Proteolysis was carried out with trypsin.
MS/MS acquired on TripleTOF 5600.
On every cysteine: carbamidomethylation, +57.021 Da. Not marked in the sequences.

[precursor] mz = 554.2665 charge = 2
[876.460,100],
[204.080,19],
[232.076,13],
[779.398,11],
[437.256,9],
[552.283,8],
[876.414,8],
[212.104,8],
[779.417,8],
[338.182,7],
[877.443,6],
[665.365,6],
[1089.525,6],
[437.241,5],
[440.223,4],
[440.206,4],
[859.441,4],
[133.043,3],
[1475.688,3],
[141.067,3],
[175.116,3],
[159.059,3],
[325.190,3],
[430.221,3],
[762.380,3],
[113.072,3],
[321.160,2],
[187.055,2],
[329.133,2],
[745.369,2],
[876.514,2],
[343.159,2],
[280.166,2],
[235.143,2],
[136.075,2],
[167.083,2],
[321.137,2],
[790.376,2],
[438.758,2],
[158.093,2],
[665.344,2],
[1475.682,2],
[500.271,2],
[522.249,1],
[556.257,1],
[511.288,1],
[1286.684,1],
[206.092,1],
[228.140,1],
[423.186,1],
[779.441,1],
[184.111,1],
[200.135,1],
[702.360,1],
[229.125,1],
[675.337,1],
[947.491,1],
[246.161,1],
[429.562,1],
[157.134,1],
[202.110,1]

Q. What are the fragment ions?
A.
175.116: y1 +R
338.182: y2 +Y
437.256: y3 +V
552.283: y4 +D
665.365: y5 +I
779.398: y6 +N
876.460: y7 +P
947.491: y8 +A
232.076: b2 +CA
329.133: b3 +P
556.257: b5 +NI
158.093: y1-NH3
321.160: y2-NH3
762.380: y6-NH3
859.441: y7-NH3
430.221: y7-NH3++
133.043: a1
204.080: a2
184.111: internal-PN-CO
212.104: internal-PN
325.190: internal-PNI
136.075: immonium Y

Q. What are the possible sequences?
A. CAPNIDVYR
Assignment confidence: 99%

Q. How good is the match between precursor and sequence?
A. Calculated m/z: 554.2662; error: +0.5 ppm.